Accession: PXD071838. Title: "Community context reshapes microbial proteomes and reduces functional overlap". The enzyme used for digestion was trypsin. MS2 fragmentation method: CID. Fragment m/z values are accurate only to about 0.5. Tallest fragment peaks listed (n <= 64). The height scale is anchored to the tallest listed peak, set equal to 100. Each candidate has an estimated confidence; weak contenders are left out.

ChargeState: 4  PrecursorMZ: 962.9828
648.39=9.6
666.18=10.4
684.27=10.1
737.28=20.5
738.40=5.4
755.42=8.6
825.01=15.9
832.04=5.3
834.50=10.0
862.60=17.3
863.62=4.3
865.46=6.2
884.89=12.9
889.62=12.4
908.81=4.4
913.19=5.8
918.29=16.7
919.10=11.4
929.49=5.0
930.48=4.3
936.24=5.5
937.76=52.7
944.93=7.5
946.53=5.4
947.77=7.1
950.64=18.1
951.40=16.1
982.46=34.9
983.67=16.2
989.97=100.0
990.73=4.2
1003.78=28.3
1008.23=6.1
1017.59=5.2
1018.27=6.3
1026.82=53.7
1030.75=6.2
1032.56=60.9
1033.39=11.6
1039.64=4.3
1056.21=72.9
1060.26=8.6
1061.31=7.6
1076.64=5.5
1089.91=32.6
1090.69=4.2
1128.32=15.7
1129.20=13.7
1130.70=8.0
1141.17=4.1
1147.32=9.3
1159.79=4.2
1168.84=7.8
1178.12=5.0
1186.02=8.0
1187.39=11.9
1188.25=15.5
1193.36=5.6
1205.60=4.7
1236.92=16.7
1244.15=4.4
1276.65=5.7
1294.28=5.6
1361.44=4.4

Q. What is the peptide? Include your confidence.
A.
#1 (pyro)-QAIDGDTAQVGPQISEHLGIPVISYAEEISVDEKEK, 0.99

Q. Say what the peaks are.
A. 648.39 (y5) | 666.18 (b7-H2O) | 684.27 (b7) | 737.28 (b8-H2O) | 738.40 (b8-H2O isotope) | 755.42 (b8) | 825.01 (y22^3+) | 834.50 (y7) | 862.60 (y23^3+) | 865.46 (b9-H2O) | 929.49 (y8-H2O) | 937.76 (y25^3+) | 982.46 (b10) | 989.97 (y27^3+) | 1003.78 (y18^2+) | 1032.56 (y28^3+) | 1039.64 (b11) | 1056.21 (b21^2+ or y29^3+) | 1060.26 (y19^2+) | 1076.64 (y9) | 1089.91 (y30^3+) | 1193.36 (y21^2+) | 1236.92 (y22^2+) | 1276.65 (y11)

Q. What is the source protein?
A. Electron transfer flavoprotein small subunit (SAMN02745229_03519, A0A1M6DGJ7, Butyrivibrio fibrisolvens), residues 118 to 153.